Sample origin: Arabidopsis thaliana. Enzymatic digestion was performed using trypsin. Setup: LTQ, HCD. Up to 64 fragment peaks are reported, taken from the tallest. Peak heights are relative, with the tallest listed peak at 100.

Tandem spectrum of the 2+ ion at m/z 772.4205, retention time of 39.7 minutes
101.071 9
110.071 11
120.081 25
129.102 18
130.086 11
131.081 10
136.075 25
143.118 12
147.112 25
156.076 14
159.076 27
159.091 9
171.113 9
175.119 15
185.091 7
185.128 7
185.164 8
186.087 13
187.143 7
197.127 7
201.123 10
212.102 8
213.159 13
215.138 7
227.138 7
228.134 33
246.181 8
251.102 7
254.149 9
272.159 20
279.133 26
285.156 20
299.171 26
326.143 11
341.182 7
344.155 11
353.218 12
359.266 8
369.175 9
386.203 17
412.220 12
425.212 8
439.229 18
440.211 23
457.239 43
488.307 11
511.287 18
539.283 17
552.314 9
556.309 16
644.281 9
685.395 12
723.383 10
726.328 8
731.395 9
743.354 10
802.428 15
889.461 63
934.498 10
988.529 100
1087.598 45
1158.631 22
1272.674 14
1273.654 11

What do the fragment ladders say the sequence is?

The 2+ precursor ion, m/z 772.4205, has neutral mass 1542.826 Da.

y ladder as read from the C-terminus, with water plus a proton (19.018) as the base:
y1 147.112: +128.094 = K
y2 246.181: +99.069 = V
y3 359.266: +113.085 = L/I
y4 488.307: +129.041 = E
y6 731.395: +243.088 = a gap (could be D + Q, or E + N, or G + W, in either order)
y7 802.428: +71.033 = A
y8 889.461: +87.033 = S
y9 988.529: +99.068 = V
y10 1087.598: +99.069 = V
y11 1158.631: +71.033 = A
y12 1272.674: +114.043 = N
Remainder from the last y ion to MH+: 271.16 = a gap (residues unknown)

b series, read from the N-terminus, beginning at a proton (1.007):
b2 159.076: +158.069 = a gap (could be A + S, or G + T, in either order)
b3 272.159: +113.083 = L/I
b4 386.203: +114.044 = N
b5 457.239: +71.036 = A
b6 556.309: +99.070 = V

Partial sequence: (158.069 Da)LNAVVSA(243.088 Da)ELVK. L is written for L/I.

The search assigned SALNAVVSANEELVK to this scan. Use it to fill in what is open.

SA accounts for the 158.069 gap (calc. 158.069).
NE accounts for the 243.088 gap (calc. 243.086).
Its calculated mass is 1542.825 Da, and the precursor gives 1542.826.

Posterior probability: 0.99
Peaks accounted for: y9 at 988.529 | y8 at 889.461 | y10 at 1087.598 | b5 at 457.239 | internal LN at 228.134 | b2 at 159.076 | internal ALN at 299.171 | y1 at 147.112 | b5-NH3 at 440.211 | y11 at 1158.631 | internal NAV at 285.156 | b3 at 272.159 | b5-H2O at 439.229 | y1-H2O at 129.102 | b6-NH3 at 539.283 | b4 at 386.203 | b6 at 556.309 | y7 at 802.428 | y12 at 1272.674 | internal LV at 213.159 | internal NA at 186.087 | internal AV-CO at 143.118 | y1-NH3 at 130.086 | y4 at 488.307 | a2 at 131.081 | internal AV at 171.113 | y6 at 731.395 | b3-H2O at 254.149 | b4-NH3 at 369.175 | y3 at 359.266 | internal LV-CO at 185.164 | y2 at 246.181 | internal AL at 185.128